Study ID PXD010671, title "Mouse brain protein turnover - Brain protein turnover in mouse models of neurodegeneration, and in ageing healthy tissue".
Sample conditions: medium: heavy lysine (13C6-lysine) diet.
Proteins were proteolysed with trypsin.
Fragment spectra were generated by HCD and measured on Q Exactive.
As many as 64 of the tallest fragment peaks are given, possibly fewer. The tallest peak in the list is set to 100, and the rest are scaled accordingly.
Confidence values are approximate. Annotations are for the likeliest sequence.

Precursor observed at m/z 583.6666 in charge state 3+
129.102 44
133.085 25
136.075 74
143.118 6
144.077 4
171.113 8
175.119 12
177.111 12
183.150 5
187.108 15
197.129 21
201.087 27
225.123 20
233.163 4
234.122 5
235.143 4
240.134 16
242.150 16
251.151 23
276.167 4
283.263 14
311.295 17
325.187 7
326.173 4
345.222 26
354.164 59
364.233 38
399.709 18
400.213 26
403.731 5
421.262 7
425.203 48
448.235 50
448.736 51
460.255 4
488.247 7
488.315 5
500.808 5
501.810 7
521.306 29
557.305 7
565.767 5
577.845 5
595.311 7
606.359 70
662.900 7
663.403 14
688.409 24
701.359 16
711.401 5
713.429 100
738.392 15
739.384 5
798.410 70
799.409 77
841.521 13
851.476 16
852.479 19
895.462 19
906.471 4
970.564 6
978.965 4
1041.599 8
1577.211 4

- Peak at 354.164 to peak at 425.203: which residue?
  The observed gap, 71.039, agrees with the residue mass of alanine (A), 71.037.

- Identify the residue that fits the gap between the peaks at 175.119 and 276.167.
  The match is threonine (T): gap 101.048, residue mass 101.048.

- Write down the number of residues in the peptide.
  16 residues.

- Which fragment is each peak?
  175.119 (y1 +R), 276.167 (y2 +T), 488.315 (y4 +LV), 713.429 (y6 +PQ), 841.521 (y7 +K), 421.262 (y7^2), 970.564 (y8 +E), 1041.599 (y9 +A), 521.306 (y9^2), 577.845 (y10^2 +L), 606.359 (y11^2 +G), 662.900 (y12^2 +L), 225.123 (b2 +[Gln->pyro-Glu]-QL), 354.164 (b3 +E), 425.203 (b4 +A), 595.311 (b6 +LG), 197.129 (a2), 326.173 (a3), 242.150 (int. ALG)

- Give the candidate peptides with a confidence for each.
  [Gln->pyro-Glu]-QLEALGLAEKPQLVTR, confident
Further peaks fit a co-eluting peptide: IHLPLNYPPGSPDLGR, charge 3, m/z 582.65; its peaks: 251.151 (b2), 345.222 (y3), 364.233 (b3), 557.305 (y5), 688.409 (b6), 701.359 (y7), 798.410 (y8), 851.476 (b7), 895.462 (y9)